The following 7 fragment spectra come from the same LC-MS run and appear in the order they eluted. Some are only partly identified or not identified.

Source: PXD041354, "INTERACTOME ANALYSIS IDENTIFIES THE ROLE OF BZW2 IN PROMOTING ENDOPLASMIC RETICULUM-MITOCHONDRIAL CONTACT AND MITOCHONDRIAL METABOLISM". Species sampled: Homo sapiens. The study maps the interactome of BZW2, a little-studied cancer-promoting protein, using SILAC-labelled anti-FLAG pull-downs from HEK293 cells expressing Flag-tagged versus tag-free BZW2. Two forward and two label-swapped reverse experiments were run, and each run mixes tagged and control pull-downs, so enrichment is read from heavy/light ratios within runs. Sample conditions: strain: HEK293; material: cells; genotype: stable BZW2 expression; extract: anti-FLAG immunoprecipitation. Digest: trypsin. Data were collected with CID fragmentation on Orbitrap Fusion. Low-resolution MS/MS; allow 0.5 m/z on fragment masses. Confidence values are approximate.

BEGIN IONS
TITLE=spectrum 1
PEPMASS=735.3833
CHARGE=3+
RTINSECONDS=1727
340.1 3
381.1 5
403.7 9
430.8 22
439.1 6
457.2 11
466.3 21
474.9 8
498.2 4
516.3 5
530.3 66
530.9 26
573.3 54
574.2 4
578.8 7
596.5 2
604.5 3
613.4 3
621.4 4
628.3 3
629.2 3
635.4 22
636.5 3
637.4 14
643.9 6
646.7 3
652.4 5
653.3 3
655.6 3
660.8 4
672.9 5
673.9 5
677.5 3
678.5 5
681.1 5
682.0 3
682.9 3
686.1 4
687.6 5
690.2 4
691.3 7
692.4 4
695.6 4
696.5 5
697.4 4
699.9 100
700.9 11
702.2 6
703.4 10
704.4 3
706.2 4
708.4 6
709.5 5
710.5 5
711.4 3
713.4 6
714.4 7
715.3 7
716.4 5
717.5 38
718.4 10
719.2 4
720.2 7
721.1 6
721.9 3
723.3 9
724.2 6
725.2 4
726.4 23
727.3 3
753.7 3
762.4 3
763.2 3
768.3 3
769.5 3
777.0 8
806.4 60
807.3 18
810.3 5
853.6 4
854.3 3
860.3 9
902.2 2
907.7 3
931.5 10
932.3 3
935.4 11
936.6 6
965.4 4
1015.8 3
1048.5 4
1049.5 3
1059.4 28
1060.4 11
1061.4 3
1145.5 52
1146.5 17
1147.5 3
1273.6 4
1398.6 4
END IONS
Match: (carb)-GHGRPAAAVAQPLEPGPGPPER
Estimated probability: 50%
Ion assignments: y8 2+ 403.7, b9 2+ 430.8, b10 2+ 466.3, y4 498.2, b11 2+ 530.3, y11 2+ 573.3, b13 2+ 635.4, y12 2+ or y19 3+ 637.4, y6 652.4, y13 2+ 672.9, b7 690.2, b14 2+ 699.9, b16 2+ 777.0, y8 806.4, y8 13C 807.3, b9 860.3, b10 931.5, b10 13C 932.3, y9 935.4, y10 1048.5, y10 13C 1049.5, b11 1059.4, b11 13C 1060.4, y11 1145.5, y11 13C 1146.5, y12 1273.6, b14 1398.6

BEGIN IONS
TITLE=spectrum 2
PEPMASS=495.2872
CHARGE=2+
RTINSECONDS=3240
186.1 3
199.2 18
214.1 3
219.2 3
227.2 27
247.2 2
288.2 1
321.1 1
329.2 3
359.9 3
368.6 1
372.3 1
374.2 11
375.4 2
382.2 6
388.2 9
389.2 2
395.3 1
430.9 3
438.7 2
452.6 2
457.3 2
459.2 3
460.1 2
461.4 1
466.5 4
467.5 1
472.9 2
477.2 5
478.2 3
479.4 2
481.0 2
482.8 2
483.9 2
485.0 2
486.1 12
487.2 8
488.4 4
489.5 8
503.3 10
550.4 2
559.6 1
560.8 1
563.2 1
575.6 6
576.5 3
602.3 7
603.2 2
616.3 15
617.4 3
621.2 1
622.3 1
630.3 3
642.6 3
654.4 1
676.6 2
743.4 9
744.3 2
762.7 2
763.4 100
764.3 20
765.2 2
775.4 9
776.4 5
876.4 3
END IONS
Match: none found

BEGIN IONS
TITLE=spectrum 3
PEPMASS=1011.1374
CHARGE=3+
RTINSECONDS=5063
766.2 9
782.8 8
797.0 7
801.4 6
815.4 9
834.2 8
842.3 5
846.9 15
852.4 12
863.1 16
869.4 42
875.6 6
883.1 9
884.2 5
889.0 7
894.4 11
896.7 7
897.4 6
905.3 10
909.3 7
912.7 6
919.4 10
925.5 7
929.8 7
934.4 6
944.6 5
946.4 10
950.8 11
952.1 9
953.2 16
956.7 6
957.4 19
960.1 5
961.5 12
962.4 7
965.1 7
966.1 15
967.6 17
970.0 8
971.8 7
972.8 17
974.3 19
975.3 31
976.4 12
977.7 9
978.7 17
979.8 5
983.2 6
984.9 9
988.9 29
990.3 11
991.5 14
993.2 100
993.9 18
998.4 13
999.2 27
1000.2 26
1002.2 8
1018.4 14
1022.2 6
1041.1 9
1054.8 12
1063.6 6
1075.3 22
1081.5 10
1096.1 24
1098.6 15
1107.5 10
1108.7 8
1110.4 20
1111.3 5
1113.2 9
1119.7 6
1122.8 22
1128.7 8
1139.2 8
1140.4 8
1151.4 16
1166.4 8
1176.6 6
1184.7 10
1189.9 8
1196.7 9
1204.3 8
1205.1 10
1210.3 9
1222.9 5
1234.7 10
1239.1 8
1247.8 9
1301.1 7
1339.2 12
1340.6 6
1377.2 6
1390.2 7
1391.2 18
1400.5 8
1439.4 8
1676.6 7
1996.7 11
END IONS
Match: FAESTEISELSHNFVMVNLEDEEEPK(+8)
Estimated probability: 80%
Ion assignments: b14 2+ 797.0, b15 2+ 846.9, y15 2+ 919.4, b17 2+ 961.5, b18 2+ 1018.4, b19 2+ or y18-H2O 2+ 1075.3, b10 1107.5, b10 13C 1108.7, y9 1110.4, y9 13C 1111.3, b11-H2O 1176.6, y11 1340.6

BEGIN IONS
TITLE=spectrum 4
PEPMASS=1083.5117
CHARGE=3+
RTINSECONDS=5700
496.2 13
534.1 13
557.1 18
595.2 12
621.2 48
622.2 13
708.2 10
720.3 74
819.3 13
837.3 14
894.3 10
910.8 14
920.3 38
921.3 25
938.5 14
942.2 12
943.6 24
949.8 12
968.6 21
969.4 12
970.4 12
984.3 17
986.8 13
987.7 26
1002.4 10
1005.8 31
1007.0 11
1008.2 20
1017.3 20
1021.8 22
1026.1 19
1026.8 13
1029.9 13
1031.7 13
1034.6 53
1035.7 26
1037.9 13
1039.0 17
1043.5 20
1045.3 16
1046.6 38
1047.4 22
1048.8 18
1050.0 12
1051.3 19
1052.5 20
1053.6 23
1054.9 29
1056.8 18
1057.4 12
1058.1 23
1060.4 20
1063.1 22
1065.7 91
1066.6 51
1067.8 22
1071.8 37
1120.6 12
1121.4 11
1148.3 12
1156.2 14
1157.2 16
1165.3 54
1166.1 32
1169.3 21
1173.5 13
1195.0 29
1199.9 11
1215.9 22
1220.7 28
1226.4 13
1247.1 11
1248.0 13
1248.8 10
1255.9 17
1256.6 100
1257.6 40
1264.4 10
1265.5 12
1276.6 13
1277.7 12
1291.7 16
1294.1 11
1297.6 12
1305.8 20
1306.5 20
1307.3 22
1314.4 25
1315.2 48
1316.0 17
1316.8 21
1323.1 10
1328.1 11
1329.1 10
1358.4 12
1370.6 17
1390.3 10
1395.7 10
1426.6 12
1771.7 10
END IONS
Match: NPNAVVTLENWQFEEWGSQVTVVSSDM(ox)R(+10)
Estimated probability: 98%
PTMs: oxidation on M27 and a heavy SILAC label on R28
Taxon: Homo sapiens
Ion assignments: b5 496.2, y4 534.1, b6 595.2, y5 621.2, y5 13C 622.2, y6 720.3, y7 819.3, y8 920.3, y8 13C 921.3, b9 938.5, y16 2+ 942.2, y17 2+ 1005.8, b17 2+ 1008.2, b10-H2O 1034.6, b10-H2O 13C 1035.7, b10 1052.5, y19 2+ or b20-H2O 2+ 1156.2, b20 2+ 1165.3, b21 2+ 1215.9, y20 2+ or b11-H2O 1220.7, y12 1291.7, b24 2+ 1358.4, y24 2+ 1426.6, b15 1771.7

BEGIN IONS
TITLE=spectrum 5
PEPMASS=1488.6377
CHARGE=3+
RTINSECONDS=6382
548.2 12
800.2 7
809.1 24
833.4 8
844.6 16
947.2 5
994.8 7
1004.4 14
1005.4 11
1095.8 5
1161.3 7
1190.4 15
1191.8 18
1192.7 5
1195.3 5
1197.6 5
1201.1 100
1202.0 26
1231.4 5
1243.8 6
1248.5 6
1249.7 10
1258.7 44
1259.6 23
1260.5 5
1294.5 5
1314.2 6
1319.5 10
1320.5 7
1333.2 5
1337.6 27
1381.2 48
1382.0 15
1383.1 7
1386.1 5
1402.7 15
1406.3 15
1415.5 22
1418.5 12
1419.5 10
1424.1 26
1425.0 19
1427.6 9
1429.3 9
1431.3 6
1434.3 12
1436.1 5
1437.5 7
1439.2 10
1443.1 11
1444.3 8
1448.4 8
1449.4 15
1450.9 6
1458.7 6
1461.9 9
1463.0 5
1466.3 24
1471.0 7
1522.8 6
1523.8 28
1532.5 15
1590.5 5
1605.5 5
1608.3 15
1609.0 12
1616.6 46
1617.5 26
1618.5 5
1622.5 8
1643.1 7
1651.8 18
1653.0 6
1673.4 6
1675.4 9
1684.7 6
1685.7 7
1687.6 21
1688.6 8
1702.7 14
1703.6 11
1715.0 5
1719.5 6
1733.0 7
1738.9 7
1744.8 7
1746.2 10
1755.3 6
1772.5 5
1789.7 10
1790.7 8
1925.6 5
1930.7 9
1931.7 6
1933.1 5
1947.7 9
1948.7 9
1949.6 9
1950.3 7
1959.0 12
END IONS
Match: NQPYIDDEWSGLNGLSSADPNSDWNAPAEEWGNWVDEER isolated at M+1
Estimated probability: 85%
PTMs: none
Taxon: Homo sapiens
Ion assignments: y4 548.2, y13 2+ 809.1, y6 833.4, y14 2+ 844.6, y8 1004.4, y8 13C 1005.4, b9 1161.3, y9 1190.4, y20 2+ 1201.1, b10-NH3 1231.4, b10 1248.5, y21 2+ 1258.7, y10 1319.5, y10 13C 1320.5, y23 2+ 1337.6, y24 2+ 1381.2, b12 1418.5, b12 13C 1419.5, b26 2+ 1424.1, y25 2+ 1437.5, y11 1448.4, y26 2+ 1466.3, b13 1532.5, y29 2+ 1608.3, y13 1616.6, y13 13C 1617.5, y30 2+ 1651.8, b15-H2O 1684.7, b15-NH3 1685.7, y14 1687.6, y14 13C 1688.6, b15 1702.7, b15 13C 1703.6, y31 2+ 1744.8, b16 1789.7, b16 13C 1790.7, b18-NH3 1930.7, b18-NH3 13C 1931.7, b18 1947.7, b18 13C 1948.7

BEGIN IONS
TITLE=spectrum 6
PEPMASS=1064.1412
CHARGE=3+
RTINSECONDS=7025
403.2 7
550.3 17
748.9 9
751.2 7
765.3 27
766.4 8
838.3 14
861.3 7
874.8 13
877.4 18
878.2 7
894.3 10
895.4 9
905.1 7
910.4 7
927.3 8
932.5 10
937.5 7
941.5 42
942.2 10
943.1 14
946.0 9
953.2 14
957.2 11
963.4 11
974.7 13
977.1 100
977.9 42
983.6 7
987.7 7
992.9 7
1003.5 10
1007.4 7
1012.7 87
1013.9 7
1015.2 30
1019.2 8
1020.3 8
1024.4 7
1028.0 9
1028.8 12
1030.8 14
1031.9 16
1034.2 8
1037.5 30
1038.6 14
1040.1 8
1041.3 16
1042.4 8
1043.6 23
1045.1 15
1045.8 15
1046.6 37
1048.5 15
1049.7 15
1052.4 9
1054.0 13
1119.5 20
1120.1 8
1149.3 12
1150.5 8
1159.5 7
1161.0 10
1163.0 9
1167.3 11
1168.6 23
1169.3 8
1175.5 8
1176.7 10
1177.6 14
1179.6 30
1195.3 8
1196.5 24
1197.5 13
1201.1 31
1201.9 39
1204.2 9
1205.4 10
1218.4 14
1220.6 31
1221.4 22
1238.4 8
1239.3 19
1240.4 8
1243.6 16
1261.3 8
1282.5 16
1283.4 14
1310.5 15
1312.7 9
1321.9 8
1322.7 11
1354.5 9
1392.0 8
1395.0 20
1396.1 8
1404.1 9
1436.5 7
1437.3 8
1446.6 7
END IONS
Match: DEYDDLSDLTAAQQETLSDWESQFTFK(+8)
Estimated probability: 99%
PTMs: a heavy SILAC label on K27
Taxon: Homo sapiens
Ion assignments: y3 403.2, y4 550.3, y12 2+ 748.9, b6 751.2, y6 765.3, y6 13C 766.4, b7 838.3, y14 2+ or y7-NH3 877.4, y7 894.3, y15 2+ 941.5, b17-H2O 2+ 946.0, b8 953.2, y16 2+ 977.1, y17 2+ 1012.7, y19 2+ 1119.5, b10-H2O or b20 2+ 1149.3, b10 1167.3, y9 1195.3, y21 2+ 1220.6, b11 1238.4, y10 1282.5, y10 13C 1283.4, y24 2+ 1392.0

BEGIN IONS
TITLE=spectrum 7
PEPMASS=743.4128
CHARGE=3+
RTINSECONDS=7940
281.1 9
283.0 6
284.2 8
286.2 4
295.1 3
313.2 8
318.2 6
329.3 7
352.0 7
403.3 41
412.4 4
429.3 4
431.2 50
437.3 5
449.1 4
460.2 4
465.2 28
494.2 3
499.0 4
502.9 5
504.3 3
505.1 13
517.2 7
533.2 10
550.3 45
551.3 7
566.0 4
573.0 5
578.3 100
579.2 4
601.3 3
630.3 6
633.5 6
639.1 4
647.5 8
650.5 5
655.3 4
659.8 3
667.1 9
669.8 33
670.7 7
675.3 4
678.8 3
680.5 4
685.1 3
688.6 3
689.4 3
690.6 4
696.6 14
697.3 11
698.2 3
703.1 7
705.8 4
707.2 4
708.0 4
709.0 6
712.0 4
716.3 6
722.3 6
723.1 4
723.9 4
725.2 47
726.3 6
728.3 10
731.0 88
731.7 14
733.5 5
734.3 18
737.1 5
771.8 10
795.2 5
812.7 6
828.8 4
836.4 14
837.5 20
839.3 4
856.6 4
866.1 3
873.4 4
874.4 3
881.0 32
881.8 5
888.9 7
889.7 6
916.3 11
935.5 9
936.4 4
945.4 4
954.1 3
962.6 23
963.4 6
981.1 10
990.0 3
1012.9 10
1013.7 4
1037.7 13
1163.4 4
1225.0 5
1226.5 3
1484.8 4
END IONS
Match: IIGINGDFFANMVVDAVLAIK(+8)
Estimated probability: 55%
Ion assignments: b3 284.2, b6-H2O 550.3, b12 2+ 647.5, b13 2+ 696.6, y8 836.4, y17 2+ 916.3, y9 935.5, y9 13C 936.4, b19 2+ 981.1, b20 2+ 1037.7